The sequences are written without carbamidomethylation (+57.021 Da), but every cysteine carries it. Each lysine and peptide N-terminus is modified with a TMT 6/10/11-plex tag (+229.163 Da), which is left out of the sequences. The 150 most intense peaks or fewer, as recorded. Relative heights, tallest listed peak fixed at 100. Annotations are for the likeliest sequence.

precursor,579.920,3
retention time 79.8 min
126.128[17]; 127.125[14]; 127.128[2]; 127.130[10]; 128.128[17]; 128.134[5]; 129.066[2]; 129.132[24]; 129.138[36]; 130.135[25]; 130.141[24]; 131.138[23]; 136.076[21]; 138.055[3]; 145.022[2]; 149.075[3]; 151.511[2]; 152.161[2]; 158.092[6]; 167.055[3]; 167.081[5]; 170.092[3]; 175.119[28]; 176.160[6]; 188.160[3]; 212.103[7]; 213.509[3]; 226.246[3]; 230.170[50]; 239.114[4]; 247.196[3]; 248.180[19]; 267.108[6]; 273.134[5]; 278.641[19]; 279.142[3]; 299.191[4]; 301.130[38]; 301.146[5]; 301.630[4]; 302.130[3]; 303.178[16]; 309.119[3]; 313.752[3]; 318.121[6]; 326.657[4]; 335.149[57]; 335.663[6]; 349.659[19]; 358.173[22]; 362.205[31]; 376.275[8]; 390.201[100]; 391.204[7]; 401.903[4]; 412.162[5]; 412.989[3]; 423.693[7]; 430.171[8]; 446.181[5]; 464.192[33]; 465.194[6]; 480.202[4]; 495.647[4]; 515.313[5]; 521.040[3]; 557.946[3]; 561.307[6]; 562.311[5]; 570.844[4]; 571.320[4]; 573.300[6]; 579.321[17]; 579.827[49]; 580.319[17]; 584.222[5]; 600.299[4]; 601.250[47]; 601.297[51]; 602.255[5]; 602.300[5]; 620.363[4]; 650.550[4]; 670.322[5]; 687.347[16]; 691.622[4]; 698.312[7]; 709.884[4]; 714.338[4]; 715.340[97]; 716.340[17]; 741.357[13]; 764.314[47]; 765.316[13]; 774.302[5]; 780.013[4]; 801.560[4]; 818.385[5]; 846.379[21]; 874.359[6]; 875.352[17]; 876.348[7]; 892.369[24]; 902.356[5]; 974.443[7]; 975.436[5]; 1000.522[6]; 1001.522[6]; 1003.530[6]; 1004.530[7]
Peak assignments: 175.12 = y1 +R, 335.15 = y2 +C, 464.19 = y3 +E, 601.25 = y4 +H, 301.13 = y4^2, 764.31 = y5 +Y, 892.37 = y6 +Q, 390.20 = b1 +C, 601.30 = b3 +PN, 715.34 = b4 +N, 846.38 = b5 +M, 974.44 = b6 +Q, 158.09 = y1-NH3, 318.12 = y2-NH3, 446.18 = y3-H2O, 584.22 = y4-NH3, 874.36 = y6-H2O, 875.35 = y6-NH3, 698.31 = b4-NH3, 362.21 = a1, 573.30 = a3, 687.35 = a4, 818.39 = a5, 212.10 = int PN, 239.11 = int HE-CO, 267.11 = int HE, 412.16 = int YHE-H2O, 430.17 = int YHE, 136.08 = Y immonium, 230.17 = tag ion, 126.13 = reporter ion, 127.13 = reporter ion, 127.13 = reporter ion, 127.13 = reporter ion, 128.13 = reporter ion, 128.13 = reporter ion, 129.13 = reporter ion, 129.14 = reporter ion, 130.14 = reporter ion, 130.14 = reporter ion, 131.14 = reporter ion, 301.63 = y4^2+i, 302.13 = y4^2+2i, 391.20 = b1+i, 465.19 = y3+i, 602.26 = y4+i, 602.30 = b3+i, 716.34 = b4+i, 765.32 = y5+i, 876.35 = y6-NH3+i
First choice: CPNNMQYHECR
Match confidence: near certain, 99%
Other contenders: none close
Modified residues: only the fixed ones
Calculated monoisotopic mass: 1736.7384 Da
Intensity explained: 72%
Cleavages seen: 9 of 10
Source protein: Mucin-5AC (MUC5AC, P98088)
Position in protein: 338-348
Precursor neutral mass: 1736.738 Da

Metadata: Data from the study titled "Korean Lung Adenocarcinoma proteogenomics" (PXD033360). This sample is of Homo sapiens origin. Peptides were produced with trypsin as the protease. The measurements used Q Exactive as the mass spectrometer and HCD for fragmentation.